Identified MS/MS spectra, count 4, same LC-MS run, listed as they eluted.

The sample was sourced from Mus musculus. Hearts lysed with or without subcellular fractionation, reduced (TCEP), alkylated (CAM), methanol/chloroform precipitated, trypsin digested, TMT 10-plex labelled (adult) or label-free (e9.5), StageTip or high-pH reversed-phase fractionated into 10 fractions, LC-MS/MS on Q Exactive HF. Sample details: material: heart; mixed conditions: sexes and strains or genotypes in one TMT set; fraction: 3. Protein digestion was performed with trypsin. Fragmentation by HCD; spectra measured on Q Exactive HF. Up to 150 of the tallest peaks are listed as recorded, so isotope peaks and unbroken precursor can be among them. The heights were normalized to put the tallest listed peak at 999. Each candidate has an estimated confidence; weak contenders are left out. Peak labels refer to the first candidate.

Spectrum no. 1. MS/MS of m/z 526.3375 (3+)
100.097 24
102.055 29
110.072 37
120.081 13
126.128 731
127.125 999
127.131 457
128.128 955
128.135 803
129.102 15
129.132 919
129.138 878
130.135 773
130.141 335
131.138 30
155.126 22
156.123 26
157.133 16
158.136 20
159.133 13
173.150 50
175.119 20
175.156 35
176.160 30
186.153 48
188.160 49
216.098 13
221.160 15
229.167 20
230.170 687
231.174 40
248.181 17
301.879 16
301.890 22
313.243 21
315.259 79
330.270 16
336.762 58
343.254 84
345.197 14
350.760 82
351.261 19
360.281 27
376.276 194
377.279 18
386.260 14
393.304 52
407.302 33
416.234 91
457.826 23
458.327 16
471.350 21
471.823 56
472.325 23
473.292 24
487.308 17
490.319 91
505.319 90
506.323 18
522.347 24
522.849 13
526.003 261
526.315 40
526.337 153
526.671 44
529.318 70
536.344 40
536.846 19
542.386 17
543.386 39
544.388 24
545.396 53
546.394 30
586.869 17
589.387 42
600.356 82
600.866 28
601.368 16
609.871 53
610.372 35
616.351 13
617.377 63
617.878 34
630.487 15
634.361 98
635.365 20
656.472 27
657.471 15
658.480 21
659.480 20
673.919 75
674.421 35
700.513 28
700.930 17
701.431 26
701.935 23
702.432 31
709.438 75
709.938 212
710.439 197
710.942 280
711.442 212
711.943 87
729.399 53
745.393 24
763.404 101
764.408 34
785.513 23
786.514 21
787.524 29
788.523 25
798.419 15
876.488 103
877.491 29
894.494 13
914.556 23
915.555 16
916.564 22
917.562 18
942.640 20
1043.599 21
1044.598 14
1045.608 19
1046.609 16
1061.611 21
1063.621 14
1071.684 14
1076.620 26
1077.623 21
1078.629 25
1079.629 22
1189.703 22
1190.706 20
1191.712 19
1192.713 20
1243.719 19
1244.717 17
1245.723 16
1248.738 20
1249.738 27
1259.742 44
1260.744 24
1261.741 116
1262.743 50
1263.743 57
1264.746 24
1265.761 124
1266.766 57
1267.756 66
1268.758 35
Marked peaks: [(376.276, "y1"), (505.319, "y2"), (634.361, "y3"), (763.404, "y4"), (876.488, "y5"), (617.377, "y6(2+)"), (343.254, "b1"), (700.513, "b2"), (350.760, "b2(2+)"), (407.302, "b3(2+)"), (942.640, "b4"), (471.823, "b4(2+)"), (1071.684, "b5"), (536.344, "b5(2+)"), (600.866, "b6(2+)"), (487.308, "y2-H2O"), (616.351, "y3-H2O"), (745.393, "y4-H2O"), (315.259, "a1"), (526.003, "parent(3+)"), (102.055, "E immonium"), (230.170, "whole tag"), (126.128, "reporter"), (127.125, "reporter"), (127.131, "reporter"), (128.128, "reporter"), (128.135, "reporter"), (129.132, "reporter"), (129.138, "reporter"), (130.135, "reporter"), (130.141, "reporter"), (131.138, "reporter"), (231.174, "whole tag iso1"), (351.261, "b2(2+) iso1"), (377.279, "y1 iso1"), (472.325, "b4(2+) iso1"), (506.323, "y2 iso1"), (526.337, "parent(3+) iso1"), (526.671, "parent(3+) iso2"), (536.846, "b5(2+) iso1"), (601.368, "b6(2+) iso1"), (617.878, "y6(2+) iso1"), (635.365, "y3 iso1"), (764.408, "y4 iso1"), (877.491, "y5 iso1")]
Peptide candidates:
1) (+229.16)-LK(+229.16)IEEEK(+229.16) picked at isotope +1, 98%
Modified residues: a TMT 6/10/11-plex tag on the N-terminus, a TMT 6/10/11-plex tag on K2 and a TMT 6/10/11-plex tag on K7 | Backbone bonds with an ion: 6 of 6 | Measured neutral mass: 1575.991 Da (M+1 peak)

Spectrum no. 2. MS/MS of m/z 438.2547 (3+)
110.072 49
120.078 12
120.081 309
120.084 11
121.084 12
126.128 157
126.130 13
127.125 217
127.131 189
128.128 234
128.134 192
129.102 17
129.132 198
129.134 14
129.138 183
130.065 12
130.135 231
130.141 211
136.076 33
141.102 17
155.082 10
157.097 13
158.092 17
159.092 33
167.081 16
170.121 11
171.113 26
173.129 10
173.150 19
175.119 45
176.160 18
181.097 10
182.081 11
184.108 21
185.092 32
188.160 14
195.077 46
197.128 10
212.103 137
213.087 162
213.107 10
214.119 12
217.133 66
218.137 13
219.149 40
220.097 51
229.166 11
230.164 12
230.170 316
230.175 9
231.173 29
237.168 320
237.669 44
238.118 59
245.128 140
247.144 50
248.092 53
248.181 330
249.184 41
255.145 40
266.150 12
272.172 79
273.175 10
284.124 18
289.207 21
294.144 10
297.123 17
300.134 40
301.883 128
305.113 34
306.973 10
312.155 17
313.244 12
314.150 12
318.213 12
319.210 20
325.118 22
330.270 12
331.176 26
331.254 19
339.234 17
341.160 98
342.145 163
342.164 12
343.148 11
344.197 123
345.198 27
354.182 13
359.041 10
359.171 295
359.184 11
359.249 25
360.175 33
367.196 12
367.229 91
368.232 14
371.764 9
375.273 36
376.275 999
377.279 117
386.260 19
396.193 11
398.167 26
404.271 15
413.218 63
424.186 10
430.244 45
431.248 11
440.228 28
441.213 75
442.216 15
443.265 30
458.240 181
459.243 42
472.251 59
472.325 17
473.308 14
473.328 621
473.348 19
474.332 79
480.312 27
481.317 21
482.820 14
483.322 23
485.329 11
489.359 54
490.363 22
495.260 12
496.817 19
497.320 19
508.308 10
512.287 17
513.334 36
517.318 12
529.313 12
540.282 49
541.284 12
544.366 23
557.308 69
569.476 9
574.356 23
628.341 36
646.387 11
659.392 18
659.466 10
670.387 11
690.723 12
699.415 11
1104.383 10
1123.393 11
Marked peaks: [(376.275, "y1"), (473.328, "y2"), (237.168, "y2(2+)"), (544.366, "y3"), (659.392, "y4"), (212.103, "b2"), (359.171, "b3"), (458.240, "b4"), (557.308, "b5"), (359.249, "y1-NH3"), (195.077, "b2-NH3"), (341.160, "b3-H2O"), (342.145, "b3-NH3"), (440.228, "b4-H2O"), (441.213, "b4-NH3"), (540.282, "b5-NH3"), (184.108, "a2"), (331.176, "a3"), (430.244, "a4"), (529.313, "a5"), (185.092, "int(PD-CO)"), (197.128, "int(VP)"), (213.087, "int(PD)"), (217.133, "int(PF-CO)"), (219.149, "int(FV-CO)"), (245.128, "int(PF)"), (247.144, "int(FV)"), (284.124, "int(PDA)"), (312.155, "int(VPD)"), (344.197, "int(PFV)"), (443.265, "int(PFVV)"), (120.081, "F immonium"), (230.170, "whole tag"), (126.128, "reporter"), (126.130, "reporter"), (127.125, "reporter"), (127.131, "reporter"), (128.128, "reporter"), (128.134, "reporter"), (129.132, "reporter"), (129.134, "reporter"), (129.138, "reporter"), (130.135, "reporter"), (130.141, "reporter"), (121.084, "F immonium iso1"), (213.107, "b2 iso1"), (218.137, "int(PF-CO) iso1"), (231.173, "whole tag iso1"), (237.669, "y2(2+) iso1"), (342.164, "b3-H2O iso1"), (343.148, "b3-NH3 iso1"), (345.198, "int(PFV) iso1"), (360.175, "b3 iso1"), (377.279, "y1 iso1"), (431.248, "a4 iso1"), (442.216, "b4-NH3 iso1"), (459.243, "b4 iso1"), (474.332, "y2 iso1"), (541.284, "b5-NH3 iso1")]
Peptide candidates:
1) NPFVVPDAPK(+229.16), 99%
Modified residues: a TMT 6/10/11-plex tag on K10 | Backbone bonds with an ion: 8 of 9 | Measured neutral mass: 1311.742 Da

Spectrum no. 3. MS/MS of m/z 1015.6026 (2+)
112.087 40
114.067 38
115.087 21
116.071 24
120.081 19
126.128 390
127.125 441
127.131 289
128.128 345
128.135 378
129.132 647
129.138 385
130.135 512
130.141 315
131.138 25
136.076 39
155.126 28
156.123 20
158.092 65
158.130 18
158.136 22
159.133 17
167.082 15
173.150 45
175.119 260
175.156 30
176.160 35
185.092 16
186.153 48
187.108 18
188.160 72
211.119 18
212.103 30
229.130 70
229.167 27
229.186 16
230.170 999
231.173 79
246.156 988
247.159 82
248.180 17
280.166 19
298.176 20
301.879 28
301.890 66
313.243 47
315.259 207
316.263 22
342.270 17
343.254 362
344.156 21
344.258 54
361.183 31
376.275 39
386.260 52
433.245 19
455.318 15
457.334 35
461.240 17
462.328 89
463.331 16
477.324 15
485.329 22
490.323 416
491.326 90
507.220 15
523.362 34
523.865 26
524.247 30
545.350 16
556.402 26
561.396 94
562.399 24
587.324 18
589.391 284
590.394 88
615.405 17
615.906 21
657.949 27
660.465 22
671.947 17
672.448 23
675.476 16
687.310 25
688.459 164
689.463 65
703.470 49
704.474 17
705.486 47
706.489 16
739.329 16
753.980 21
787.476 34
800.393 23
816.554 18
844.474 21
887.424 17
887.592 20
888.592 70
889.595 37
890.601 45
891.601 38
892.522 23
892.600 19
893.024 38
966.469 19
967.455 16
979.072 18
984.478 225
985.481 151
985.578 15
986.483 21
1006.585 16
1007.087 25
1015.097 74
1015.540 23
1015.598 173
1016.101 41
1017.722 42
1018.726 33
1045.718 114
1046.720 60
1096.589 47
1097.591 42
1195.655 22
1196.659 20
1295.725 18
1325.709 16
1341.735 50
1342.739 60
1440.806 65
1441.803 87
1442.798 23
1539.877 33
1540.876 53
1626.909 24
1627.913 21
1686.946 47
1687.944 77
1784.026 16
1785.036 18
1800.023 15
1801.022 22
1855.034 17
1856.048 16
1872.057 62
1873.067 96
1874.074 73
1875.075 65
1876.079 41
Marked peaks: [(175.119, "y1"), (246.156, "y2"), (361.183, "y3"), (524.247, "y4"), (687.310, "y5"), (800.393, "y6"), (887.424, "y7"), (984.478, "y8"), (1341.735, "y9"), (1440.806, "y10"), (1539.877, "y11"), (1686.946, "y12"), (343.254, "b1"), (490.323, "b2"), (589.391, "b3"), (688.459, "b4"), (1045.718, "b5"), (615.405, "b7(2+)"), (671.947, "b8(2+)"), (1784.026, "b11"), (892.522, "b11(2+)"), (158.092, "y1-NH3"), (229.130, "y2-NH3"), (344.156, "y3-NH3"), (507.220, "y4-NH3"), (966.469, "y8-H2O"), (967.455, "y8-NH3"), (315.259, "a1"), (462.328, "a2"), (561.396, "a3"), (660.465, "a4"), (1017.722, "a5"), (1006.585, "parent-NH3(2+)"), (1015.097, "parent(2+)"), (167.082, "int(PS-H2O)"), (185.092, "int(PS)"), (280.166, "int(PSL-H2O)"), (298.176, "int(PSL)"), (455.318, "int(K(+229.16)P)"), (457.334, "int(VK(+229.16))"), (461.240, "int(PSLY)"), (556.402, "int(VVK(+229.16))"), (703.470, "int(FVVK(+229.16))"), (739.329, "int(PSLYYD)"), (112.087, "R-NH3 immonium"), (120.081, "F immonium"), (136.076, "Y immonium"), (230.170, "whole tag"), (126.128, "reporter"), (127.125, "reporter"), (127.131, "reporter"), (128.128, "reporter"), (128.135, "reporter"), (129.132, "reporter"), (129.138, "reporter"), (130.135, "reporter"), (130.141, "reporter"), (131.138, "reporter"), (231.173, "whole tag iso1"), (247.159, "y2 iso1"), (316.263, "a1 iso1"), (344.258, "b1 iso1"), (463.331, "a2 iso1"), (491.326, "b2 iso1"), (562.399, "a3 iso1"), (590.394, "b3 iso1"), (615.906, "b7(2+) iso1"), (672.448, "b8(2+) iso1"), (689.463, "b4 iso1"), (704.474, "int(FVVK(+229.16)) iso1"), (893.024, "b11(2+) iso1"), (985.481, "y8 iso1"), (986.483, "y8 iso2"), (1007.087, "parent-NH3(2+) iso1"), (1015.598, "parent(2+) iso1"), (1016.101, "parent(2+) iso2"), (1018.726, "a5 iso1"), (1046.720, "b5 iso1"), (1342.739, "y9 iso1"), (1441.803, "y10 iso1"), (1442.798, "y10 iso2"), (1540.876, "y11 iso1"), (1687.944, "y12 iso1"), (1785.036, "b11 iso1")]
Peptide candidates:
1) (+229.16)-LFVVK(+229.16)PSLYYDAR picked at isotope +1, 99%
Modified residues: a TMT 6/10/11-plex tag on the N-terminus and a TMT 6/10/11-plex tag on K5 | Backbone bonds with an ion: 12 of 12 | Measured neutral mass: 2029.191 Da (M+1 peak)

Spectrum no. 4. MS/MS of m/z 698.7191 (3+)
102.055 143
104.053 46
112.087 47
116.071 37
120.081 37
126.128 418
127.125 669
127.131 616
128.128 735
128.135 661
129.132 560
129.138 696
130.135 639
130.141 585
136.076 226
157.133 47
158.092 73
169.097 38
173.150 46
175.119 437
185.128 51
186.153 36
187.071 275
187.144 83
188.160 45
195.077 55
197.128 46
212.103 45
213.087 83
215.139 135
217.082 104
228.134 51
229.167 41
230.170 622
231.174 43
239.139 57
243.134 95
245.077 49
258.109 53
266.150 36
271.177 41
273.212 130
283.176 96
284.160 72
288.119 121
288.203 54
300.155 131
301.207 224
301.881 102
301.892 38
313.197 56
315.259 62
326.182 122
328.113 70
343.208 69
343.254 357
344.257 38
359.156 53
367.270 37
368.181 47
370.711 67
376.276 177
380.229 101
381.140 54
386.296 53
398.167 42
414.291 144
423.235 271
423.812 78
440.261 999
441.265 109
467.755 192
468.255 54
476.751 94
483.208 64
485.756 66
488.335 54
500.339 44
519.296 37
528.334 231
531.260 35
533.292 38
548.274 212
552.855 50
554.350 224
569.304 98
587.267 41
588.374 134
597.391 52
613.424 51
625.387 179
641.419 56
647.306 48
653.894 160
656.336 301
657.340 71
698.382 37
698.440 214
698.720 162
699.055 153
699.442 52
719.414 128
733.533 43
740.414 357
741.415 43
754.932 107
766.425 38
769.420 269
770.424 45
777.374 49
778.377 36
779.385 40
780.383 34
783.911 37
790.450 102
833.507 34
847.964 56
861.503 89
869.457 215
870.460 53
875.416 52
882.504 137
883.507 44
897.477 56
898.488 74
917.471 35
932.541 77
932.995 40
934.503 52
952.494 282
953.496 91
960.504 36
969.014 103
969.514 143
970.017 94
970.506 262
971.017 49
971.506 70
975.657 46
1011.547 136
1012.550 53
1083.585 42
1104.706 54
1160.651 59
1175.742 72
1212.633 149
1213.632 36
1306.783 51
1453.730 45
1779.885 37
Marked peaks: [(175.119, "y1"), (343.208, "y3"), (440.261, "y4"), (569.304, "y5"), (656.336, "y6"), (769.420, "y7"), (882.504, "y8"), (1011.547, "y9"), (343.254, "b1"), (554.350, "b3"), (625.387, "b4"), (740.414, "b5"), (869.457, "b6"), (970.506, "b7"), (1083.585, "b8"), (1212.633, "b9"), (158.092, "y1-NH3"), (326.182, "y3-NH3"), (423.235, "y4-NH3"), (952.494, "b7-H2O"), (315.259, "a1"), (597.391, "a4"), (169.097, "int(PA)"), (187.071, "int(AN(+0.98))"), (187.144, "int(TL-CO)"), (197.128, "int(TL-H2O)"), (212.103, "int(PN)"), (215.139, "int(TL)"), (217.082, "int(SE)"), (243.134, "int(LE)"), (245.077, "int(N(+0.98)E)"), (266.150, "int(PPA)"), (398.167, "int(PNAN(+0.98))"), (102.055, "E immonium"), (112.087, "R-NH3 immonium"), (230.170, "whole tag"), (126.128, "reporter"), (127.125, "reporter"), (127.131, "reporter"), (128.128, "reporter"), (128.135, "reporter"), (129.132, "reporter"), (129.138, "reporter"), (130.135, "reporter"), (130.141, "reporter"), (231.174, "whole tag iso1"), (344.257, "b1 iso1"), (441.265, "y4 iso1"), (657.340, "y6 iso1"), (741.415, "b5 iso1"), (770.424, "y7 iso1"), (870.460, "b6 iso1"), (883.507, "y8 iso1"), (953.496, "b7-H2O iso1"), (971.506, "b7 iso1"), (1012.550, "y9 iso1"), (1213.632, "b9 iso1")]
Peptide candidates:
1) (+229.16)-LPNAN(+0.98)ETLELLSEPPAR, 90%
Modified residues: a TMT 6/10/11-plex tag on the N-terminus and deamidation on N5 | Backbone bonds with an ion: 14 of 16 | Measured neutral mass: 2093.135 Da